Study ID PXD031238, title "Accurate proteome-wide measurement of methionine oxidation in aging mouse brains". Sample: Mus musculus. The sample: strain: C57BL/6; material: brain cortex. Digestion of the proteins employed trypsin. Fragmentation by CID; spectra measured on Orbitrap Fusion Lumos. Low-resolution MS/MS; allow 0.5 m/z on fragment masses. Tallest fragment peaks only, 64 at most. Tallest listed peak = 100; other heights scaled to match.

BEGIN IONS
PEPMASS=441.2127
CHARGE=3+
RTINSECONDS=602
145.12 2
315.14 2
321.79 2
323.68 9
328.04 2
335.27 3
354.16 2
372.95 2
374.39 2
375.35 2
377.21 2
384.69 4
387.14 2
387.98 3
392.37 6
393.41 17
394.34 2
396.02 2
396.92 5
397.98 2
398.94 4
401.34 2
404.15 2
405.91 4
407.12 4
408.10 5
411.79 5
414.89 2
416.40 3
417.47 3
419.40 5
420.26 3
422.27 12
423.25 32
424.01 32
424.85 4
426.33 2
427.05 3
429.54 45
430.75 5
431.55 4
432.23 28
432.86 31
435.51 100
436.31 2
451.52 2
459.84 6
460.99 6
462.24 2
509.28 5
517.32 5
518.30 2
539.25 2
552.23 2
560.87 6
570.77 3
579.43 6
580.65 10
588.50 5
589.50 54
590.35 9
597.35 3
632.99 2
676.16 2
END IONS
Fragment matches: y4 = 422.27, y5 = 509.28, y6^2+ = 323.68, y9^2+ = 517.32, y10^2+ = 560.87, y11^2+ = 589.50, y11^3+ = 393.41, y11-18^2+ or y11-17^2+ = 580.65, p-18^3+ = 435.51
Assignment: GSGSLHHHSTSSK
Assignment confidence: high, 99%
Modified residues: none; Mass error: -0.6 ppm; Matched intensity: 40%; Cleavages seen: 6 of 12; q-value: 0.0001; Protein: Tau-tubulin kinase 2 (Ttbk2, Q3UVR3); Residues: 1217-1229